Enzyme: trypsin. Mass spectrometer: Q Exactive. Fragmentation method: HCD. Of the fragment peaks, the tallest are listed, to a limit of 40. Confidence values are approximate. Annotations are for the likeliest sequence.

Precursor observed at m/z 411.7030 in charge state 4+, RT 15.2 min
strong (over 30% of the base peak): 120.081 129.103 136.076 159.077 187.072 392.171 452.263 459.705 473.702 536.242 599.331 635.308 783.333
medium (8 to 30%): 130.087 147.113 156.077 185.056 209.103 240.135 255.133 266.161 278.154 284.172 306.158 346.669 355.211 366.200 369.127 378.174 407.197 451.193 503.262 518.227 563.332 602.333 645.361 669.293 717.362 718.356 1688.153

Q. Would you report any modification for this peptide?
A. Yes. Modification entry: carbamidomethylation on C6.

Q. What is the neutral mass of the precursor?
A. Taking the proton mass 1.00728 off the m/z and then multiplying by 4 gives 1642.783 Da.

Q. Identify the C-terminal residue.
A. That is lysine (K).

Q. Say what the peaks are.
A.
- y1 +K, 147.113
- y2 +H, 284.172
- y3 +A, 355.211
- y4 +P, 452.263
- y5 +F, 599.331
- b5(2+), 255.133
- b6 +C[Carbamidomethyl], 669.293
- b7 +N, 783.333
- b7(2+), 392.171
- b8(2+) +Y, 473.702
- y1-H2O, 129.103
- y1-NH3, 130.087
- y2-H2O, 266.161
- precursor-H2O(4+), 407.197
- int AH, 209.103
- int PAH, 306.158
- imm. F, 120.081
- imm. Y, 136.076

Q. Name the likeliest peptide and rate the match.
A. ARHGSC[Carbamidomethyl]NYVFPAHK
Certainty: 98%
Other candidates: none

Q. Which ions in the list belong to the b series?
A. b5, b6, b7 and b8.

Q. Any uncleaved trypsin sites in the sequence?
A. The sequence shows 1: after R2.

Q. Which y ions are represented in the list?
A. y1, y2, y3, y4 and y5.